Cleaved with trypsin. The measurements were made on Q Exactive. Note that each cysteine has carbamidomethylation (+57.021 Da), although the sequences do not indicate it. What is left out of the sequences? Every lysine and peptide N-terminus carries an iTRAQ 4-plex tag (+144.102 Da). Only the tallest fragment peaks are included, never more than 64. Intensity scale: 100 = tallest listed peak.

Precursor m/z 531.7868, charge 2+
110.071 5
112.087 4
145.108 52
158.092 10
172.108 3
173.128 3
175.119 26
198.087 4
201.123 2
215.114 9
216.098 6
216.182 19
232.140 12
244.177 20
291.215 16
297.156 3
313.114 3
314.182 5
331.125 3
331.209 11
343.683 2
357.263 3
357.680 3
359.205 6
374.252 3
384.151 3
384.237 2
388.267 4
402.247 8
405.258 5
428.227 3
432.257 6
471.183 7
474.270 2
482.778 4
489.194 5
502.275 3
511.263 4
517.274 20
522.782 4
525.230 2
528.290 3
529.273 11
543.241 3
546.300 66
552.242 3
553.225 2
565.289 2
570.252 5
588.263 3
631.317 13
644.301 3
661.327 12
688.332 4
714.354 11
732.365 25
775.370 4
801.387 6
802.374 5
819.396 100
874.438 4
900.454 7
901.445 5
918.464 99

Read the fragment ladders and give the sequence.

For precursor m/z 531.7868 and charge 2+: neutral mass 1061.559 Da.

y series, C-terminal residue first, counted from water plus a proton (19.018):
y1 175.119: +156.101 = R
y2 232.140: +57.021 = G
y4 432.257: +200.117 = possibly L/I + S, or T + V
y5 546.300: +114.043 = N
y6 661.327: +115.027 = D
y8 819.396: +158.069 = possibly A + S, or G + T
The gap from the last y ion to the whole peptide (MH+) is 243.17, which corresponds to V with the terminal +144.10

The b series is read from the N-terminus and starts from a proton (1.007):
b1 244.177: +243.170 = V with the terminal +144.10
b2 331.209: +87.032 = S
b3 402.247: +71.038 = A
b4 517.274: +115.027 = D
b5 631.317: +114.043 = N
b6 732.365: +101.048 = T
Subtracting water and the last b ion from MH+: 312.19 = perhaps R + R

b 732.365 plus y 232.140 differs from the neutral mass plus two protons by 99.07 = V

Assigned peptide VSADNTVGR, theoretical mass 1061.559 Da.

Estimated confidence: 99%
Fragment ions: immonium R-NH3 112.087; whole tag 145.108; y1-NH3 158.092; int. TV-CO 173.128; y1 175.119; int. NT-H2O 198.087; int. TV 201.123; y2-NH3 215.114; int. NT 216.098; a1 216.182; y2 232.140; b1 244.177; int. DNT-H2O 313.114; y3-NH3 314.182; int. DNT 331.125; b2 331.209; y7-H2O^2 357.680; a3 374.252; b3-H2O 384.237; b3 402.247; y4 432.257; b4 517.274; prec-H2O^2 522.782; y5-H2O 528.290; y5-NH3 529.273; y5 546.300; b5 631.317; y6-NH3 644.301; y6 661.327; b6-H2O 714.354; b6 732.365; y8-H2O 801.387; y8-NH3 802.374; y8 819.396